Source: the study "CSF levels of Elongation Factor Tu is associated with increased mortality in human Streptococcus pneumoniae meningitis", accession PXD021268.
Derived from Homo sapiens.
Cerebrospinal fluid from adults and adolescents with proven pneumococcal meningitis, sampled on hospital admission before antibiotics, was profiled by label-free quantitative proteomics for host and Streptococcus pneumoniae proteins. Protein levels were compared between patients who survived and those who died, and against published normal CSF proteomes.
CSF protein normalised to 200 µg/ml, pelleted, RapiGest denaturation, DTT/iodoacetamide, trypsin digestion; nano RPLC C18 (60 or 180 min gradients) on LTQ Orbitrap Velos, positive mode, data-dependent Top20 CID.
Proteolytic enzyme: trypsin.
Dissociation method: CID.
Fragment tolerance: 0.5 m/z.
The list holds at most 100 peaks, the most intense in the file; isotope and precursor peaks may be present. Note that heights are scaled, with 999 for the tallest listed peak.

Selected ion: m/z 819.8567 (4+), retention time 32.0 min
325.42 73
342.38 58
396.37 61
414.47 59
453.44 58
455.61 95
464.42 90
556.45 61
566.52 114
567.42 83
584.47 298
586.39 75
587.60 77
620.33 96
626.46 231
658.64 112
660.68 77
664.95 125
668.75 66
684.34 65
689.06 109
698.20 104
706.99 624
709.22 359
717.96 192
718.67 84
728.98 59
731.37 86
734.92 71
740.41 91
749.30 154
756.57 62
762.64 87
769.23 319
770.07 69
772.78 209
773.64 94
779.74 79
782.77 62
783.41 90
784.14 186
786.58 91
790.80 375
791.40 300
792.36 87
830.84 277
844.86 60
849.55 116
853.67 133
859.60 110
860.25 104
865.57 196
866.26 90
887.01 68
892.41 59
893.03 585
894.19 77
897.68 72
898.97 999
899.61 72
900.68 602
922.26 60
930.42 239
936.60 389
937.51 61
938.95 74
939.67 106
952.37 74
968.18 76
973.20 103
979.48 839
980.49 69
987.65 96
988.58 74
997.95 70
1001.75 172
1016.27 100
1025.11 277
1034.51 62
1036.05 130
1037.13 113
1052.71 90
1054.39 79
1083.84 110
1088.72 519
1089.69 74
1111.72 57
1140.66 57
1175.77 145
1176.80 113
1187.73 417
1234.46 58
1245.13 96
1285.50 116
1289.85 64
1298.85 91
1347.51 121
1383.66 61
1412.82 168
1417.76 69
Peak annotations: 584.47 = b6, 1025.11 = b28 3+, 830.84 = y15 2+, 626.46 = y17 3+, 717.96 = y13 2+, 784.14 = b22 3+, 1175.77 = b22 2+, 664.95 = y18 3+, 1347.51 = y24 2+, 1285.50 = b12, 1083.84 = b20 2+, 987.65 = y18-H2O 2+, 1298.85 = y23 2+, 866.26 = y23 3+, 464.42 = y8 2+, 938.95 = y17 2+, 952.37 = b9-H2O, 1383.66 = b13-NH3, 1111.72 = y10
Proposed peptides:
1. AVGDKLPEC(+57.02)EADDGC(+57.02)PKPPEIAHGYVEHSV (99%)
Calculated monoisotopic mass: 3275.4863 Da
Share of listed intensity explained: 18%
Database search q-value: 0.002
Protein: Haptoglobin (HP, P00738)
Protein positions: 78-107
Precursor neutral mass: 3275.398 Da
Peptide ends: one end was not made by the enzyme
Order taken from the database: A1-L6, E8-D12, G14-C15, P16-K17, P18-E20, I21-A22, H23-H28, S29-V30